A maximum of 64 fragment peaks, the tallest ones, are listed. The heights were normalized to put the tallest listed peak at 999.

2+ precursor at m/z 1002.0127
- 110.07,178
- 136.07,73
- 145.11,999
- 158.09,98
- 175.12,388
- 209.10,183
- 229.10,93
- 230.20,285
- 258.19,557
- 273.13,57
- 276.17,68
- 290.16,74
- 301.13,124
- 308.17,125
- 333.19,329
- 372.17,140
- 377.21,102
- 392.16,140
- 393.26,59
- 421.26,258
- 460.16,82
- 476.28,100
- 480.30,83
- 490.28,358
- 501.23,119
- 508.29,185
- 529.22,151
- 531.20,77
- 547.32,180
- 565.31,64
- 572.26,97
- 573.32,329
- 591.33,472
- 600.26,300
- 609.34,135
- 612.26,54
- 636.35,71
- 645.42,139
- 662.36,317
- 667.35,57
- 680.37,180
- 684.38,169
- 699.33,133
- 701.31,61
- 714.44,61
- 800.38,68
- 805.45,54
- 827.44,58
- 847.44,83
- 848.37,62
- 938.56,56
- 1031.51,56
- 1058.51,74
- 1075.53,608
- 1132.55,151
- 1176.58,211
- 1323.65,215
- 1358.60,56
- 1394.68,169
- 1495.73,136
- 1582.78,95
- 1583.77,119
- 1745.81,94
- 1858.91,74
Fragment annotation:
* 175.12 = y1
* 276.17 = y2
* 377.21 = y3
* 476.28 = y4
* 547.32 = y5
* 684.38 = y6
* 847.44 = y7
* 1075.53 = y9
* 1176.58 = y10
* 1323.65 = y11
* 1394.68 = y12
* 1495.73 = y13
* 1582.78 = y14
* 258.19 = b1
* 421.26 = b2
* 508.29 = b3
* 609.34 = b4
* 680.37 = b5
* 827.44 = b6
* 158.09 = y1-NH3
* 667.35 = y6-NH3
* 1058.51 = y9-NH3
* 490.28 = b3-H2O
* 591.33 = b4-H2O
* 662.36 = b5-H2O
* 230.20 = a1
* 393.26 = a2
* 480.30 = a3
* 209.10 = int. HA
* 229.10 = int. PM
* 273.13 = int. YH-CO
* 301.13 = int. YH
* 308.17 = int. HAV
* 372.17 = int. YHA
* 392.16 = int. PMY
* 529.22 = int. PMYH
* 600.26 = int. PMYHA
* 699.33 = int. PMYHAV
* 110.07 = H immonium
* 136.07 = Y immonium
* 145.11 = intact tag
* 1583.77 = y14 isotope
Proposed sequence: (+144.10)-IYSTAFTPMYHAVTTR [0.99]
Mods: an iTRAQ 4-plex tag on the N-terminus | Elemental formula: C89[13C]3H139N22[15N]O25S | Protein match: Glutathione reductase, mitochondrial (Gsr, P47791) | Protein's organism: Mus musculus | Observed mass: 2002.011 Da | Order not shown by the fragments: P8-M9

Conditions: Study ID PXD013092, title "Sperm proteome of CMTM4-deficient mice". In terms of species, the sample is from Mus musculus. Conditions of this sample: material: sperm; itraq mix: Cmtm4 knockout and wild type. The peptides result from digestion with trypsin. Tandem mass spectra were obtained on Q Exactive.